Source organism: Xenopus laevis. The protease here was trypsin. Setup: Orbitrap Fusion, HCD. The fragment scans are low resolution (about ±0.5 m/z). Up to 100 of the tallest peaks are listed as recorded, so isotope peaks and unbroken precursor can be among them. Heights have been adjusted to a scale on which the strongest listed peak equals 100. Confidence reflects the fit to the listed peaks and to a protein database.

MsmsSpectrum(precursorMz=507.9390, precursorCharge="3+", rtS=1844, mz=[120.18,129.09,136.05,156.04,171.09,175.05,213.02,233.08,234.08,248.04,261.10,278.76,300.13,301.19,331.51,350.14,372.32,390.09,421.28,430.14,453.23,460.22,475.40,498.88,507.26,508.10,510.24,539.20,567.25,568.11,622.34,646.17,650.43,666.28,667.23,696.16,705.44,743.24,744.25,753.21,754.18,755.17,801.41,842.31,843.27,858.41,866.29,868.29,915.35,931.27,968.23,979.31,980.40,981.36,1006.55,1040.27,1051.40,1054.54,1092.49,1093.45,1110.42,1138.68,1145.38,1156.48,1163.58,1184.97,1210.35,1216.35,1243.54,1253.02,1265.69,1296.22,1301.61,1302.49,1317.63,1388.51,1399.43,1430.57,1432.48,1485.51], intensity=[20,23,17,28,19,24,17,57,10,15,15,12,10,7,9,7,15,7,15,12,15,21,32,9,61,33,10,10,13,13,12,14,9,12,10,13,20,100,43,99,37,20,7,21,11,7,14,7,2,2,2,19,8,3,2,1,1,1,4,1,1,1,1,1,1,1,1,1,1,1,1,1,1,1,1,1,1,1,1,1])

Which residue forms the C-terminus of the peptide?
Arginine (R).

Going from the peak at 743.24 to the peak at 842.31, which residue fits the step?
The gap amounts to 99.07; the matching residue is valine (V) at residue mass 99.07.

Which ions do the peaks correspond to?
175.05 is y1 +R | 646.17 is y6 | 743.24 is y7 +P | 372.32 is y7 2+ | 842.31 is y8 +V | 979.31 is y9 +H | 171.09 is b2 +LG | 390.09 is b8 2+ | 331.51 is b7-H2O 2+ | 858.41 is b9-H2O | 430.14 is y4 or b5 | 744.25 is y7 isotope | 843.27 is y8 isotope | 980.40 is y9 isotope

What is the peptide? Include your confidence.
LGSTALHVPSEASPR
Conf.: 99%

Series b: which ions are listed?
b2 and b8.

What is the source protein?
NSFL1 cofactor p47 (nsfl1c.L, Q7ZYT4), residues 260 to 274.

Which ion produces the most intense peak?
The signal at m/z 743.24 is annotated y7: the last 7 residues (PSEASPR), charge 1+.

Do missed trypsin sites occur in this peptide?
None.